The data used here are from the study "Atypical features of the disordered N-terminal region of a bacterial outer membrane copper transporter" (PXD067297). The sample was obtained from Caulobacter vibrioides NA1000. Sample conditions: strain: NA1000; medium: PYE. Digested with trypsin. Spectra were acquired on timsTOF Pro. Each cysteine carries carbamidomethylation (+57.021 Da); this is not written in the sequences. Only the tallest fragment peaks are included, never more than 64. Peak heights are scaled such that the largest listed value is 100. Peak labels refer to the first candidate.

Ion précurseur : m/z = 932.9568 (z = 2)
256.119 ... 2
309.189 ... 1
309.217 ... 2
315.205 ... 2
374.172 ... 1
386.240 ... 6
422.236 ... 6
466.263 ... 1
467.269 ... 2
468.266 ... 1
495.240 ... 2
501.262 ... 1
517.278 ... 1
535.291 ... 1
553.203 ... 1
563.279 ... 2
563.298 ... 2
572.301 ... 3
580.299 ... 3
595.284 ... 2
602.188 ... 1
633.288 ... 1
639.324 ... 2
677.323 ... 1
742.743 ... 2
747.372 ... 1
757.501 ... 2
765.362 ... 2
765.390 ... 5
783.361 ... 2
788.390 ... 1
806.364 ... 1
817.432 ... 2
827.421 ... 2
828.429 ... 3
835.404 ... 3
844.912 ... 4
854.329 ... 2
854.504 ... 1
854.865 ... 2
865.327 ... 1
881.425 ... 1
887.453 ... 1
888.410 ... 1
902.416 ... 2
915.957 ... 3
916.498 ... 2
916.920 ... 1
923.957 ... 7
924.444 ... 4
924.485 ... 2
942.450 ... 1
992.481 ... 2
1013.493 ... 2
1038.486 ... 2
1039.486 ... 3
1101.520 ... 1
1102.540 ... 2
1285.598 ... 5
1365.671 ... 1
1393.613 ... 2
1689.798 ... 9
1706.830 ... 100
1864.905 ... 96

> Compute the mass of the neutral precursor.
Result 1863.899 Da; calc: (m/z − 1.00728) × 2.

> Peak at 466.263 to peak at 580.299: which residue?
Taking the difference yields 114.036, in agreement with asparagine (N), residue mass 114.043.

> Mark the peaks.
315.205	y3
386.240	y4
501.262	y5
572.301	y6
827.421	y9
942.450	y10
1013.493	y11
1285.598	y14
1706.830	y18
466.263	b5
580.299	b6
765.390	b8
1038.486	b11
1689.798	y18-17
844.912	y18-18^2
563.279	b6-17
747.372	b8-18
835.404	b9-17
923.957	precursor-18^2
924.444	precursor-17^2
1864.905	precursor
422.236	PPLN internal
828.429	y9 13C

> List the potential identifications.
GTPPLNGQSADGPTADAPAK
Reliability: 99%

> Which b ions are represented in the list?
b5, b6, b8 and b11.

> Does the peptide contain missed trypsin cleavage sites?
None present.

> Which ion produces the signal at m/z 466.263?
You are looking at b5 at m/z 466.263, which corresponds to the first 5 residues (GTPPL), charge 1+.

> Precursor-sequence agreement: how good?
The m/z should be 932.9554 in theory, so the error is +1.5 ppm.